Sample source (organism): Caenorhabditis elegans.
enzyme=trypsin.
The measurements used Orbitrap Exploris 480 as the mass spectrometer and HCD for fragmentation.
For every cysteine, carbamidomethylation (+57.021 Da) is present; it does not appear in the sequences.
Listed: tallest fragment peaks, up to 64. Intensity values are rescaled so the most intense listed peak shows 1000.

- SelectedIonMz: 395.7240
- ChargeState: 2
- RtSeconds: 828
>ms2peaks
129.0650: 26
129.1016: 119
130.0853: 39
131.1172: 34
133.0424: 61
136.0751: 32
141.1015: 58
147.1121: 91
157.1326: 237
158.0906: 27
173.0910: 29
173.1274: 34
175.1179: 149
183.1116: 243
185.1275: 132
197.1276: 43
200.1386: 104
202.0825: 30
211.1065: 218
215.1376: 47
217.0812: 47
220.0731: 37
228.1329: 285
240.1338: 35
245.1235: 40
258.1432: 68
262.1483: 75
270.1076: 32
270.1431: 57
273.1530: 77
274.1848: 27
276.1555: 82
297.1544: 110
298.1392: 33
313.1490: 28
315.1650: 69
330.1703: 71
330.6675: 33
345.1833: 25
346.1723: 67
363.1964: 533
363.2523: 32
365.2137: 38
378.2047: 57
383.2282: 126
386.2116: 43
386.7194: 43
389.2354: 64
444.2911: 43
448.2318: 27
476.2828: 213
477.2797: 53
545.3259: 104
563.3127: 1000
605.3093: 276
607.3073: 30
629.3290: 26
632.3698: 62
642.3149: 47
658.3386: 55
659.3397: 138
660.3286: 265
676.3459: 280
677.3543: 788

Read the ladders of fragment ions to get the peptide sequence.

Given a precursor m/z of 395.7240 and a charge of 2+, the neutral mass equals 789.433 Da.

y ladder as read from the C-terminus, with water plus a proton (19.018) as the base:
y1 175.1179: +156.1001 = R
y2 262.1483: +87.0304 = S
y3 363.1964: +101.0481 = T
y4 476.2828: +113.0864 = L/I
y5 563.3127: +87.0299 = S
y6 677.3543: +114.0416 = N
From the final y ion to the full peptide (MH+): 113.09 = L/I

Starting from a proton (1.007), the b series reads from the N-terminus:
b2 228.1329: +227.1256 = tentatively A + R, or L/I + N, or Q + V, order unknown
b3 315.1650: +87.0321 = S

LNSLTSR matches; calculated mass 789.434 Da. These steps cannot tell L from I.

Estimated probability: 0.99
Identified fragments:
| m/z | ion |
|---|---|
| 175.1179 | y1 |
| 262.1483 | y2 |
| 363.1964 | y3 |
| 476.2828 | y4 |
| 563.3127 | y5 |
| 677.3543 | y6 |
| 228.1329 | b2 |
| 315.1650 | b3 |
| 158.0906 | y1-NH3 |
| 245.1235 | y2-NH3 |
| 345.1833 | y3-H2O |
| 346.1723 | y3-NH3 |
| 273.1530 | y5-H2O²⁺ |
| 659.3397 | y6-H2O |
| 660.3286 | y6-NH3 |
| 330.6675 | y6-NH3²⁺ |
| 211.1065 | b2-NH3 |
| 297.1544 | b3-H2O |
| 298.1392 | b3-NH3 |
| 200.1386 | a2 |
| 386.7194 | precursor-H2O²⁺ |
| 197.1276 | internal LT-H2O |
| 202.0825 | internal NS |
| 215.1376 | internal LT |